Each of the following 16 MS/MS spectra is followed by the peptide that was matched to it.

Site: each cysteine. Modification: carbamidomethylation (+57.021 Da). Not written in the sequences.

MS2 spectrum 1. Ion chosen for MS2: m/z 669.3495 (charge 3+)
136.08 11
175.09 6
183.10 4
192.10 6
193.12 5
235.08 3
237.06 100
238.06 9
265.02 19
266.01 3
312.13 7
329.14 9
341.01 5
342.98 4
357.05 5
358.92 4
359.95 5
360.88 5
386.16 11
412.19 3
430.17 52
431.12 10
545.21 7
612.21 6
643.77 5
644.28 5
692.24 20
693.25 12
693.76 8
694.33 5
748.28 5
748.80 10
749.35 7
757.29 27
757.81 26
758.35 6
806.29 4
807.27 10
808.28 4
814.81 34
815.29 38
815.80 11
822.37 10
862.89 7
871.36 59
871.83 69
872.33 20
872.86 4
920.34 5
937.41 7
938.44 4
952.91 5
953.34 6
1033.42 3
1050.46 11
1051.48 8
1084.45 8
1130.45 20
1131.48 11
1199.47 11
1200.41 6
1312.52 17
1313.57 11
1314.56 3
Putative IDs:
1. TYLDQVRPILDFDTPGR | near certain
Calculated mass: 2005.0269 Da
What each peak is: imm(Y) at 136.08 | y1 at 175.09 | a2 at 237.06 | b2 at 265.02 | y3-NH3 at 312.13 | y3 at 329.14 | y4-H2O at 412.19 | y4 at 430.17 | y4 isotope at 431.12 | y5 at 545.21 | y11++ at 644.28 | y6 at 692.24 | y12++ at 693.76 | y13-H2O++ at 748.28 | y13++ at 757.29 | y7 at 807.27 | y7 isotope at 808.28 | y14++ at 815.29 | y15++ at 871.83 | y8 at 920.34 | y16++ at 952.91 | y9 at 1033.42 | y10 at 1130.45 | y10 isotope at 1131.48 | b10 at 1199.47 | b10 isotope at 1200.41

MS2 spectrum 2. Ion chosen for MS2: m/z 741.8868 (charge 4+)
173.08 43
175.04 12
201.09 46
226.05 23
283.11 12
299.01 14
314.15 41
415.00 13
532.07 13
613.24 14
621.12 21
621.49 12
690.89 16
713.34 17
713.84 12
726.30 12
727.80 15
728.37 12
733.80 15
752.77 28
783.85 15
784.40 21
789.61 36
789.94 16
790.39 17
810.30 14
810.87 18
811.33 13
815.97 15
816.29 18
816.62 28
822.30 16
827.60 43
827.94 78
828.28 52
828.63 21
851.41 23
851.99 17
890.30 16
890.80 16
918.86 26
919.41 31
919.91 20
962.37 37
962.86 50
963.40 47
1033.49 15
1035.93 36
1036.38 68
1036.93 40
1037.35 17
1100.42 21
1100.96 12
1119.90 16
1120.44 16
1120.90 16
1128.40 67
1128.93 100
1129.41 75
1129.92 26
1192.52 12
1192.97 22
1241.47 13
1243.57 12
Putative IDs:
1. SIIVAPQGQFSGCGHQVTTNRPINVQR | near certain
Calculated mass: 2963.5148 Da
What each peak is: a2 at 173.08 | y1 at 175.04 | b2 at 201.09 | b3 at 314.15 | y16+++ at 613.24 | y12++ at 713.34 | y6 at 726.30 | y19+++ at 733.80 | y14++ at 810.87 | y22+++ at 827.94 | y15++ at 890.80 | y16++ at 919.41 | y17++ at 962.86 | y18++ at 1036.38 | y19++ or a11 at 1100.42 | y20++ at 1128.93 | y21++ at 1192.97 | y22++ at 1241.47

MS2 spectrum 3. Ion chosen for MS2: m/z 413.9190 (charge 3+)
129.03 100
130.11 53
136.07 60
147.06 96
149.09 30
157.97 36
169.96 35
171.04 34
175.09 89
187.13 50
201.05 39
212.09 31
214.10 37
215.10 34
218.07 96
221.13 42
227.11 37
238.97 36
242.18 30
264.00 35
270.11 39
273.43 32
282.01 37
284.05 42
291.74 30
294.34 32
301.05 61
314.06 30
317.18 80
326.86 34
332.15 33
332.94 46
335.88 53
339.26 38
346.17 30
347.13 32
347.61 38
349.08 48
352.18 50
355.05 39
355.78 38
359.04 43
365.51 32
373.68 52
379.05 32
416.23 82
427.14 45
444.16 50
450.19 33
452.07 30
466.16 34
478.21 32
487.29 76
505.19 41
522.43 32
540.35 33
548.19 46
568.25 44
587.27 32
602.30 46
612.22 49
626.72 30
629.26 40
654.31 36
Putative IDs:
1. KNPSLNVAVVAK | near certain
Calculated mass: 1238.7347 Da
What each peak is: y1 at 147.06 | y2 at 218.07 | y3 at 317.18 | y4 at 416.23 | b4 at 427.14 | y5 at 487.29 | b5 at 540.35 | b6 at 654.31

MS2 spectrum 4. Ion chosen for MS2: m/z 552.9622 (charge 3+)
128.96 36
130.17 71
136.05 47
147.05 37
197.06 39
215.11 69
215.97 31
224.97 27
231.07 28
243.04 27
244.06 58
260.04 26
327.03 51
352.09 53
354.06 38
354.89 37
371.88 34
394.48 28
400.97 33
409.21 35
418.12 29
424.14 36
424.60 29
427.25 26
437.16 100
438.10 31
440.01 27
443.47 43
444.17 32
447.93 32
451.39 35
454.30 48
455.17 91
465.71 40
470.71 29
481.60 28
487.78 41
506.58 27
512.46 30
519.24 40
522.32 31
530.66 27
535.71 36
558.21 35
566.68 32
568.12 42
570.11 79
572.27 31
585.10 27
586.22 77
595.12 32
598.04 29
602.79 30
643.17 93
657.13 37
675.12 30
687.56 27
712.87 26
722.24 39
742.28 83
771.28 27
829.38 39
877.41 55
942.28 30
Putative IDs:
1. EIETILESGVYYLK | near certain
Calculated mass: 1655.8658 Da
What each peak is: imm(Y) at 136.05 | y1 at 147.05 | a2 at 215.11 | b2-H2O at 224.97 | b2 at 243.04 | y2 at 260.04 | b4-H2O at 455.17 | y8-H2O++ at 470.71 | y4 or b5 at 586.22 | y11++ at 643.17 | y6 at 742.28 | y7 at 829.38

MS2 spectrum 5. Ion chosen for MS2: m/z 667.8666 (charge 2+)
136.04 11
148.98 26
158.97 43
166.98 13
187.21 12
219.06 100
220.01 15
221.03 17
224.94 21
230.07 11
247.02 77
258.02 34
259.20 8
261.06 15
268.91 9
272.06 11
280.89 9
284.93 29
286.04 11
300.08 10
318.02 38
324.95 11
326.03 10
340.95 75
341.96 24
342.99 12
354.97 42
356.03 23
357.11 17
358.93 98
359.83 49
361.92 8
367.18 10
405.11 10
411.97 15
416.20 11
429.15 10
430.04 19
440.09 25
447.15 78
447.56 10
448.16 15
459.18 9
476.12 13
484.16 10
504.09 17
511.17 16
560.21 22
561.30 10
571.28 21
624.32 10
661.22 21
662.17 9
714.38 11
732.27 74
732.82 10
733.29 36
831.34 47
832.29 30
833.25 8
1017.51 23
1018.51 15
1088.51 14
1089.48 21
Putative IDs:
1. VFAWVATIWGGK | near certain
Calculated mass: 1333.7183 Da
What each peak is: imm(W) at 158.97 | a2 at 219.06 | b2 at 247.02 | y3 at 261.06 | b3-H2O at 300.08 | b3 at 318.02 | y8++ at 416.20 | y4-H2O at 429.15 | y4 at 447.15 | a4 at 476.12 | b4 at 504.09 | y5 at 560.21 | y5 isotope at 561.30 | y6 at 661.22 | y6 isotope at 662.17 | y7 at 732.27 | y8 at 831.34 | y8 isotope at 832.29 | y9 at 1017.51 | y9 isotope at 1018.51 | y10 at 1088.51

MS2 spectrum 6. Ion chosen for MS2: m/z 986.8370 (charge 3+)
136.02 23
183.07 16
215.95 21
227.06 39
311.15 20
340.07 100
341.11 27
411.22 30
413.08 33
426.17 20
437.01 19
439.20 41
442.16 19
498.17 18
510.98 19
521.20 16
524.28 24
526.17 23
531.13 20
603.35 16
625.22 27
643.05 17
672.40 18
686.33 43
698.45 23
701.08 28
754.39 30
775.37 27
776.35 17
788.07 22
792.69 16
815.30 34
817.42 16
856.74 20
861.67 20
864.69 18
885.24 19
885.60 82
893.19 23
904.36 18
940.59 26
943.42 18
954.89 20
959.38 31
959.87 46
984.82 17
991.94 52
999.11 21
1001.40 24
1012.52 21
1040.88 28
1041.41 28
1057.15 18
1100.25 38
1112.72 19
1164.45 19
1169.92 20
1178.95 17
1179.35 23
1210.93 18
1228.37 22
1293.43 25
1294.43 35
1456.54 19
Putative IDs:
1. LSQPLPEIVPAEDIVEM[Oxidation]HEEPLMAVR | very likely
Calculated mass: 2957.4878 Da
What each peak is: b2-H2O at 183.07 | b3-H2O at 311.15 | b4 at 426.17 | y13+++ at 524.28 | y6 at 686.33 | y20+++ at 775.37 | b15-H2O++ at 792.69 | y7 at 815.30 | y16++ or y25-H2O+++ at 943.42 | y17++ at 991.94 | b18-H2O++ at 999.11 | y18++ at 1040.88 | y21++ at 1210.93 | y10 at 1228.37 | y12 at 1456.54

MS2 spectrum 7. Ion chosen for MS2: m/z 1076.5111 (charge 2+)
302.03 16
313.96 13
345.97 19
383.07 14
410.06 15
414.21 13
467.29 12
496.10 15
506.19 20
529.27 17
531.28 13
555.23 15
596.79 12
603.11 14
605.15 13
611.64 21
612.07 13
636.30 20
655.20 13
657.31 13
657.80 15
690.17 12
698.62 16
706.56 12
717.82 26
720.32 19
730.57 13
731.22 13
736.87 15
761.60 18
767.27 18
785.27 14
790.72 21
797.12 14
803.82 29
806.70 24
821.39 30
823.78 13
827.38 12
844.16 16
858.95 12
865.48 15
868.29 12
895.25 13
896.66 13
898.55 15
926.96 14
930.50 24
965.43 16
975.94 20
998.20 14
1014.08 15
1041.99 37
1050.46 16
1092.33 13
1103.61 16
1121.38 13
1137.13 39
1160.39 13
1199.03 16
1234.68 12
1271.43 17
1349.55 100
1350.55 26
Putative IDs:
1. GTSVDETLPTTTQTDVETEK | very likely
Calculated mass: 2151.0067 Da
What each peak is: y4 at 506.19 | y5 at 605.15 | b7 at 690.17 | y6 at 720.32 | b8-H2O at 785.27 | y7 at 821.39 | y9 at 1050.46 | y12 at 1349.55 | y12 isotope at 1350.55

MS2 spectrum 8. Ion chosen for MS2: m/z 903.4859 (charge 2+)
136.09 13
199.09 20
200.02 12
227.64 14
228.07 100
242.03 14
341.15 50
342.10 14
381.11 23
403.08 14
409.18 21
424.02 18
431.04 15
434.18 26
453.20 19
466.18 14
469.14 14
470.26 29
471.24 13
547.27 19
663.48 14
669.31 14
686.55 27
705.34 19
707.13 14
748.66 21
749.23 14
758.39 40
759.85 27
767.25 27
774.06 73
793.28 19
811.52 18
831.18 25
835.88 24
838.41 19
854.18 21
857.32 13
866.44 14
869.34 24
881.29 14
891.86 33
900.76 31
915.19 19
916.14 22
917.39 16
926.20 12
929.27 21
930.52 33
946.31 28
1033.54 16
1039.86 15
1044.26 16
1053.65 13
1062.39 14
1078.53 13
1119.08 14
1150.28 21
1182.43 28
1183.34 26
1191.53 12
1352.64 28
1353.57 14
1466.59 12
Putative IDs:
1. LNLLGISQEYQLSAEK | very likely
Calculated mass: 1804.9571 Da
What each peak is: imm(Y) at 136.09 | b2 at 228.07 | b3 at 341.15 | y4 at 434.18 | y5 at 547.27 | y7 at 838.41 | y10 at 1182.43 | y10 isotope at 1183.34 | y12 at 1352.64 | y12 isotope at 1353.57

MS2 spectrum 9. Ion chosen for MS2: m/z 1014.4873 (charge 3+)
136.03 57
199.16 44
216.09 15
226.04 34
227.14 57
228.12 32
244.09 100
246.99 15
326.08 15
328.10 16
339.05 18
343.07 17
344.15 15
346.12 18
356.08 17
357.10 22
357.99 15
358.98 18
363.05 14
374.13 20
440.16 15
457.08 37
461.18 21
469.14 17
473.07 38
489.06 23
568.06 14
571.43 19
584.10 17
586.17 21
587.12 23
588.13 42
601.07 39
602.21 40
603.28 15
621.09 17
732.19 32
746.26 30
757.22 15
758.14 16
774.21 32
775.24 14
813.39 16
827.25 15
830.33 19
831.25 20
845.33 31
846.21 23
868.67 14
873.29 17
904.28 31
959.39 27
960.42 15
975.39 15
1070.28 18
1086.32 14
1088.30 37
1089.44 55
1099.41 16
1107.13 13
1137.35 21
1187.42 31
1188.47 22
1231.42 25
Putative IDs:
1. ILETPEFVDGEVYTNFVENIMNQDPK | near certain
Calculated mass: 3040.4376 Da
What each peak is: imm(Y) at 136.03 | a2 at 199.16 | y2-H2O at 226.04 | b2 at 227.14 | y2 at 244.09 | a3 at 328.10 | b3 at 356.08 | y3 at 358.98 | b4 at 457.08 | y4-H2O at 469.14 | y5-NH3 at 584.10 | y5 at 601.07 | y6 at 732.19 | y7-H2O at 827.25 | b7 at 830.33 | y7 at 845.33 | y8 at 959.39 | y8 isotope at 960.42 | y9-H2O at 1070.28 | y9 at 1088.30 | b19++ at 1099.41 | y10 at 1187.42 | y10 isotope at 1188.47

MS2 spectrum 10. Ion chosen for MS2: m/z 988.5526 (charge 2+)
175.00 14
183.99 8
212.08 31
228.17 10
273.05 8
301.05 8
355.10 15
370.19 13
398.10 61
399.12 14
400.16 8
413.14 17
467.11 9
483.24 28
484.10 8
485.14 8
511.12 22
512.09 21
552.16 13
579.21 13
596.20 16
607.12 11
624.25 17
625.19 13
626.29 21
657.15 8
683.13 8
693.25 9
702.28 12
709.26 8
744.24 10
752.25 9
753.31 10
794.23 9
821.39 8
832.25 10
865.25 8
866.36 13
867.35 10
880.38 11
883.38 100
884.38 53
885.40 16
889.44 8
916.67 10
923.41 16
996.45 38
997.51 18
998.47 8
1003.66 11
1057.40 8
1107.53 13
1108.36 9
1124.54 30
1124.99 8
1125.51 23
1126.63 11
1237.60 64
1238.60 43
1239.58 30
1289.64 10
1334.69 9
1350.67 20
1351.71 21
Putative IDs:
1. DIPNWILQLPEQQLIR | very likely
Calculated mass: 1975.0891 Da
What each peak is: y1 at 175.00 | b5 at 626.29 | y5 at 657.15 | y7-NH3 at 866.36 | y7 at 883.38 | y7 isotope at 884.38 | y8 at 996.45 | y8 isotope at 997.51 | y9-NH3 at 1107.53 | y9-NH3 isotope at 1108.36 | y9 at 1124.54 | y10 at 1237.60 | y10 isotope at 1238.60 | y11 at 1350.67 | y11 isotope at 1351.71

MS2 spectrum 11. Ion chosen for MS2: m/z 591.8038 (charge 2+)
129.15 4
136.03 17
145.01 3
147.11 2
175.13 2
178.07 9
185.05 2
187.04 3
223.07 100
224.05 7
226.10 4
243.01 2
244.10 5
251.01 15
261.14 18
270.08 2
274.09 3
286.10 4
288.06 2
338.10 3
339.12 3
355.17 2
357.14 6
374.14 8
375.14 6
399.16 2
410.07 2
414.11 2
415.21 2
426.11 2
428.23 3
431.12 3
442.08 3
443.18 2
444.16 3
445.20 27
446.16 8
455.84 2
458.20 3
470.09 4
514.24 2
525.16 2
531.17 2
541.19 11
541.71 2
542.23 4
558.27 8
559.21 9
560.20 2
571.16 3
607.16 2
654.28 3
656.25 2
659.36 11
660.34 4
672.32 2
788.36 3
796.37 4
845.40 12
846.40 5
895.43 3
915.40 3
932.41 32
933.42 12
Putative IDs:
1. SYSGETIALNK | near certain
Calculated mass: 1181.5928 Da
What each peak is: imm(Y) at 136.03 | y1 at 147.11 | a2 at 223.07 | y2-NH3 at 244.10 | b2 at 251.01 | y2 at 261.14 | b3 at 338.10 | y3-NH3 at 357.14 | y3 at 374.14 | y4-NH3 at 428.23 | y4 at 445.20 | y4 isotope at 446.16 | y5-NH3 at 541.19 | y5 at 558.27 | b6-H2O at 607.16 | y6 at 659.36 | y6 isotope at 660.34 | y7 at 788.36 | y8 at 845.40 | y8 isotope at 846.40 | y9-NH3 at 915.40 | y9 at 932.41 | y9 isotope at 933.42

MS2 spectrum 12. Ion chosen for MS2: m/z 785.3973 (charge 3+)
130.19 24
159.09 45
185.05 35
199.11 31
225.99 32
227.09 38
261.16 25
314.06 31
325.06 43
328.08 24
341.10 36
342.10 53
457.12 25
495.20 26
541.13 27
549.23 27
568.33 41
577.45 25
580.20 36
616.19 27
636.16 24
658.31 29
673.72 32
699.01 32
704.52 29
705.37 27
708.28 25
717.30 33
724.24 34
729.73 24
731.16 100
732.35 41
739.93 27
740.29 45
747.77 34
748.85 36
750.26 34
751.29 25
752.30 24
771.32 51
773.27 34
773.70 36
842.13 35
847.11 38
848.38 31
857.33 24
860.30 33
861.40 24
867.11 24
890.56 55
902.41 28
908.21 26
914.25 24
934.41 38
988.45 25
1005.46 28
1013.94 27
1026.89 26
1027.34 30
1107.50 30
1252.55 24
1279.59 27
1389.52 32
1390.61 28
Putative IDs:
1. VSDPENPLIHTYSAIHSFGAAK | very likely
Calculated mass: 2353.1703 Da
What each peak is: y1-NH3 at 130.19 | a2 at 159.09 | y4-H2O at 328.08 | y6 at 580.20 | y7 at 717.30 | y16++ at 857.33 | y17++ at 914.25 | y10 at 988.45 | b18++ at 1005.46 | y19++ at 1027.34 | y12 at 1252.55 | y13 at 1389.52 | y13 isotope at 1390.61

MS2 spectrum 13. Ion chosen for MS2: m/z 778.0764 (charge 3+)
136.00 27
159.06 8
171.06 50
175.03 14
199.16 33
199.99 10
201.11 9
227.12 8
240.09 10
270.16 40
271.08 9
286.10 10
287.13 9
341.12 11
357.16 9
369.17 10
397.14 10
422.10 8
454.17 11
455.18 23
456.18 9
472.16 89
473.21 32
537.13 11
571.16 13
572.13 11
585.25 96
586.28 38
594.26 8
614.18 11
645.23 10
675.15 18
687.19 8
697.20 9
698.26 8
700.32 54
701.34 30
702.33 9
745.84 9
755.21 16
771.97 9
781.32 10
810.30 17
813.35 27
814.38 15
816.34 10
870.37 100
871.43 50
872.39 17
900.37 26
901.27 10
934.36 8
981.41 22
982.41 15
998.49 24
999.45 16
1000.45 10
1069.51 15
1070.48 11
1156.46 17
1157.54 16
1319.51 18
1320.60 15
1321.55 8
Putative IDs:
1. VVAVSDSQGGIYSAQGLDIPSIR | near certain
Calculated mass: 2331.2070 Da
What each peak is: imm(Y) at 136.00 | a2 at 171.06 | y1 at 175.03 | b2 at 199.16 | b3 at 270.16 | a4 at 341.12 | y3-H2O at 357.16 | b4 at 369.17 | y4-H2O at 454.17 | y4-NH3 at 455.18 | y4 at 472.16 | y4 isotope at 473.21 | b6 at 571.16 | y5 at 585.25 | y5 isotope at 586.28 | y6 at 700.32 | y6 isotope at 701.34 | y14++ at 745.84 | p-H2O+++ at 771.97 | y7 at 813.35 | y7 isotope at 814.38 | y8 at 870.37 | y8 isotope at 871.43 | b10 at 900.37 | b10 isotope at 901.27 | y9-NH3 at 981.41 | y9 at 998.49 | y9 isotope at 999.45 | y10 at 1069.51 | y10 isotope at 1070.48 | y11 at 1156.46 | y11 isotope at 1157.54 | y12 at 1319.51 | y12 isotope at 1320.60

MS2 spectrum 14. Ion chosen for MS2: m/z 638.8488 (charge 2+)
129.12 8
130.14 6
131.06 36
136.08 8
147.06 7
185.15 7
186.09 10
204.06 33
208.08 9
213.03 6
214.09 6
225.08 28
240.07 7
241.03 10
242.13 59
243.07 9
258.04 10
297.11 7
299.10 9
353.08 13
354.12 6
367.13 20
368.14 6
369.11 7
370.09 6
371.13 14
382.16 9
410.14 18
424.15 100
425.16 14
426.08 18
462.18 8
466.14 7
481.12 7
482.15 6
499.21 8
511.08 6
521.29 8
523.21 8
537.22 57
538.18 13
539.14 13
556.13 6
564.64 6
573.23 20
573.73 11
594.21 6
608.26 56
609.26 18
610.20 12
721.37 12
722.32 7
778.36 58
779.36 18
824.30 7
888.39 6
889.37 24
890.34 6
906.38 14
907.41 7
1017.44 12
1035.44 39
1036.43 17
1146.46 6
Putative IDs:
1. LQEQGIAIGYGK | near certain
Calculated mass: 1275.6823 Da
What each peak is: y1-H2O at 129.12 | imm(Y) at 136.08 | y1 at 147.06 | y2-H2O at 186.09 | y2 at 204.06 | a2 at 214.09 | b2-NH3 at 225.08 | b2 at 242.13 | b3-H2O at 353.08 | y3 at 367.13 | y3 isotope at 368.14 | b3 at 371.13 | y4 at 424.15 | y4 isotope at 425.16 | b4-H2O at 481.12 | b4 at 499.21 | y5 at 537.22 | b5-NH3 at 539.14 | b5 at 556.13 | y11-H2O++ at 573.23 | y6 at 608.26 | y6 isotope at 609.26 | y7 at 721.37 | y8 at 778.36 | y8 isotope at 779.36 | y9-H2O at 888.39 | y9-NH3 at 889.37 | y9-NH3 isotope at 890.34 | y9 at 906.38 | y9 isotope at 907.41 | y10-H2O at 1017.44 | y10 at 1035.44 | y10 isotope at 1036.43 | y11-NH3 at 1146.46

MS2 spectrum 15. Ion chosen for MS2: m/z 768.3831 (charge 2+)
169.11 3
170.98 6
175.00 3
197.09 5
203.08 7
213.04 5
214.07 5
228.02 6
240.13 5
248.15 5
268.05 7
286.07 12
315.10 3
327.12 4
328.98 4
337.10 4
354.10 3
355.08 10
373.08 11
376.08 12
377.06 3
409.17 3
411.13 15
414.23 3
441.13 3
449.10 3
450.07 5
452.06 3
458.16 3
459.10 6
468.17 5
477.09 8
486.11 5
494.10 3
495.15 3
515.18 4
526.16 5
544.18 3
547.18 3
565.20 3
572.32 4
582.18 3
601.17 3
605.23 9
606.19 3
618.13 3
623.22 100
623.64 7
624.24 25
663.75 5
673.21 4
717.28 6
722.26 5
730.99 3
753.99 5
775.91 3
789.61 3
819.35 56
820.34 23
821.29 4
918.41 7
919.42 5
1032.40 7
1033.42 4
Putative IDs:
1. DSTSLNVPVPDYTK | near certain
Calculated mass: 1534.7515 Da
What each peak is: a2 at 175.00 | b2 at 203.08 | y2 at 248.15 | b3-H2O at 286.07 | b4-H2O at 373.08 | y3 at 411.13 | b5-H2O at 486.11 | y4 at 526.16 | b6-NH3 at 601.17 | y5-H2O at 605.23 | b6 at 618.13 | y5 at 623.22 | b7 at 717.28 | y6 at 722.26 | y7 at 819.35 | y7 isotope at 820.34 | y8 at 918.41 | y8 isotope at 919.42 | y9 at 1032.40 | y9 isotope at 1033.42

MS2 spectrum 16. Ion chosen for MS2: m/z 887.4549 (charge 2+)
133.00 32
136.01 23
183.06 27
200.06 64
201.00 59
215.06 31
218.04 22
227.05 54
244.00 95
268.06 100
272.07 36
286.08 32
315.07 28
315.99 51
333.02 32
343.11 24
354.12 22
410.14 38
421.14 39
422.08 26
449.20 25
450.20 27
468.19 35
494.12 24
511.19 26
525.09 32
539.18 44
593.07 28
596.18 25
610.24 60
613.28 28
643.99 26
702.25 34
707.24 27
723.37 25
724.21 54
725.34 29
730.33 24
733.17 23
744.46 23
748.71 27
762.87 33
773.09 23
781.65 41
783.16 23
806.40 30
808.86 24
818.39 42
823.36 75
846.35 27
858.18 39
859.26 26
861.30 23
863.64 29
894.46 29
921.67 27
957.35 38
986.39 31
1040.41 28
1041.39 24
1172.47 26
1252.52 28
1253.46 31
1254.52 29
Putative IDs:
1. VSVYPLAQEANVAVDQA | very likely
Calculated mass: 1772.8945 Da
What each peak is: imm(Y) at 136.01 | y2-H2O at 200.06 | y2 at 218.04 | b3-H2O at 268.06 | b3 at 286.08 | y3-H2O at 315.07 | y3 at 333.02 | b4 at 449.20 | b7 at 730.33 | b10-H2O at 1040.41 | b11 at 1172.47

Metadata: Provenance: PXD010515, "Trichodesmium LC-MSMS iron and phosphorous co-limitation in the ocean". The sample comes from Trichodesmium erythraeum IMS101. Sample details: strain: IMS101. For digestion, trypsin was used. Instrument: Orbitrap Fusion. MS2 resolution: low (0.5 m/z tolerance).